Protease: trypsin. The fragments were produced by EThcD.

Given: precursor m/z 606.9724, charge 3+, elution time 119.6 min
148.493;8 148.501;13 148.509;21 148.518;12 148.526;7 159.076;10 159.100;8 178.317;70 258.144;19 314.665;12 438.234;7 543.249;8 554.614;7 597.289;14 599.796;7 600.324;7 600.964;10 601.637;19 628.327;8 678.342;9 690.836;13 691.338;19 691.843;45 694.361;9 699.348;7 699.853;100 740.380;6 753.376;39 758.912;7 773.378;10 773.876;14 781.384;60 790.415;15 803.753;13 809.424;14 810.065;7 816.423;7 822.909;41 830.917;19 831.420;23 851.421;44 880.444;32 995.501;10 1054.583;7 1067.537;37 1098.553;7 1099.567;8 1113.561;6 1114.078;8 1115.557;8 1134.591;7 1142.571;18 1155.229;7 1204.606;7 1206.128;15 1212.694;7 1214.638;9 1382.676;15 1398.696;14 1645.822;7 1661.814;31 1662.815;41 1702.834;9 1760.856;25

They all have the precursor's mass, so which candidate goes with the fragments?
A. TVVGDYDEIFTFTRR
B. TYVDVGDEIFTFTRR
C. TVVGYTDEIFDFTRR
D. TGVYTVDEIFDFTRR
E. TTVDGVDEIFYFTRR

TGVYTVDEIFDFTRR, listed as D. A count of matched b, y, c and z ions gives 5 for A, 5 for B, 12 for C, 20 for D and 6 for E.

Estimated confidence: 0.99
Marked peaks: {"y11(2+)": 699.853, "y12(2+)": 781.384, "z11(2+)": 691.843, "z14(2+)": 851.421, "c14+i": 1662.815, "c7": 753.376, "z8": 1067.537, "c14": 1661.814, "y13(2+)+i": 831.420, "y13(2+)": 830.917, "y11-17(2+)": 691.338, "b3": 258.144, "c10": 1142.571, "z11": 1382.676, "y11": 1398.696, "z12(2+)+i": 773.876, "c9": 995.501, "parent-18(3+)": 600.964, "b2": 159.076, "z12(2+)": 773.378, "z14+1": 1702.834, "z5": 678.342, "y5": 694.361, "z1": 159.100, "z13+1": 1645.822, "c4": 438.234, "y9(2+)": 599.796}